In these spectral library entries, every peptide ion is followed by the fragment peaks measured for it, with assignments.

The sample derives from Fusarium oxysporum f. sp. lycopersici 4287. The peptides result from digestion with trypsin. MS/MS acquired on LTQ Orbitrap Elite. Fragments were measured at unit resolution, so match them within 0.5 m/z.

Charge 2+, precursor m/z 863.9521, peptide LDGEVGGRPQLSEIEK
129.0 (0.13) [y1-H2O+] 130.1 (0.17) [y1-NH3+] 147.1 (0.08) [y1+]
184.2 (0.09) 229.0 (0.10) [b2+] 240.2 (0.12)
258.2 (0.16) [a3+ or y2-H2O+] 276.1 (0.07) [y2+] 284.1 (0.16)
302.0 (0.07) 360.7 (0.17) 370.0 (0.12)
379.2 (0.08) 387.3 (0.09) [a4+] 398.5 (0.11)
415.1 (0.16) [b4+] 421.4 (0.10) 436.5 (0.15)
444.3 (0.10) 463.2 (0.15) 477.9 (0.11)
481.4 (0.12) 485.4 (0.16) 505.7 (0.16)
513.2 (0.18) 514.5 (0.15) [b5+] 548.3 (0.13)
557.2 (0.21) 560.0 (0.27) 590.0 (0.16)
604.3 (0.34) 622.1 (0.18) 624.6 (0.97)
652.6 (0.20) 655.5 (0.18) 658.7 (0.21)
667.5 (0.18) 685.8 (0.29) 706.2 (0.26)
717.7 (0.89) 726.5 (0.36) [b14++] 730.2 (0.30)
750.2 (0.22) [y14++] 752.1 (0.50) 764.9 (0.51)
771.4 (0.53) 798.6 (0.12) 807.5 (0.10) [y15++]
830.6 (0.49) 834.2 (0.11) 856.1 (0.13)
859.2 (0.24) 877.2 (0.30) 890.4 (1.00)
897.9 (0.10) 906.9 (0.29) 928.5 (0.08)
952.0 (0.12) 995.5 (0.11) 1111.4 (0.17)
1213.8 (0.22) [y11+] 1216.1 (0.13) 1296.6 (0.11)
1338.9 (0.10) [b13+]
Assignment confidence: very high, 99%